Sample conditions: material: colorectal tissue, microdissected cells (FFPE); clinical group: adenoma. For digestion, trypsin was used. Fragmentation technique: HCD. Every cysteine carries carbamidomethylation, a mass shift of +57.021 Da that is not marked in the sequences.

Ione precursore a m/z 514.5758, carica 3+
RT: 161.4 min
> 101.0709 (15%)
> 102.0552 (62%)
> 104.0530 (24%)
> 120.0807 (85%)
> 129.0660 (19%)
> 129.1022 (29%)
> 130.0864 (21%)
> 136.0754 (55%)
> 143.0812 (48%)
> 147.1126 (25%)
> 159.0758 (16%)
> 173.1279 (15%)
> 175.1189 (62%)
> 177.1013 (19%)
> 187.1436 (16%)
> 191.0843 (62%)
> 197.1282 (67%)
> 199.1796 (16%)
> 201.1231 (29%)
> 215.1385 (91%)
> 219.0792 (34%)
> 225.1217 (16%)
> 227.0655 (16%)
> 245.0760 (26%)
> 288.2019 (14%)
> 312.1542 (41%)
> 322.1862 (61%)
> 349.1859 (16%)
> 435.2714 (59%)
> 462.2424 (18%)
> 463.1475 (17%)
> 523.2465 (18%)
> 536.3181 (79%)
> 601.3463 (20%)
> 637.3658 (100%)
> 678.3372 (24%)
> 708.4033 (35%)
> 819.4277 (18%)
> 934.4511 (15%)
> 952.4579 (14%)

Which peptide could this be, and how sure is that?
EISMEDEATTLFR
Est. probability: 0.99

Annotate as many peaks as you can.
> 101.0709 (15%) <?>
> 102.0552 (62%) <a1>
> 104.0530 (24%) <imm(M)>
> 120.0807 (85%) <imm(F)>
> 129.0660 (19%) <?>
> 129.1022 (29%) <?>
> 130.0864 (21%) <?>
> 136.0754 (55%) <?>
> 143.0812 (48%) <?>
> 147.1126 (25%) <?>
> 159.0758 (16%) <?>
> 173.1279 (15%) <int(IS-CO)>
> 175.1189 (62%) <y1>
> 177.1013 (19%) <?>
> 187.1436 (16%) <?>
> 191.0843 (62%) <int(SM-CO)>
> 197.1282 (67%) <?>
> 199.1796 (16%) <?>
> 201.1231 (29%) <int(IS)>
> 215.1385 (91%) <a2>
> 219.0792 (34%) <int(SM)>
> 225.1217 (16%) <b2-H2O>
> 227.0655 (16%) <int(ED-H2O)>
> 245.0760 (26%) <int(ED)>
> 288.2019 (14%) <?>
> 312.1542 (41%) <b3-H2O>
> 322.1862 (61%) <y2>
> 349.1859 (16%) <?>
> 435.2714 (59%) <y3>
> 462.2424 (18%) <?>
> 463.1475 (17%) <int(SMED)>
> 523.2465 (18%) <?>
> 536.3181 (79%) <y4>
> 601.3463 (20%) <?>
> 637.3658 (100%) <y5>
> 678.3372 (24%) <?>
> 708.4033 (35%) <y6>
> 819.4277 (18%) <y7-H2O>
> 934.4511 (15%) <?>
> 952.4579 (14%) <?>

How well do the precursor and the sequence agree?
Calculated m/z 514.5766 implies an error of -1.5 ppm.

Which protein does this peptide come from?
Ras GTPase-activating protein 1 (RASA1, P20936), residues 777 to 789.

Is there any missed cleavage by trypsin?
No site was missed.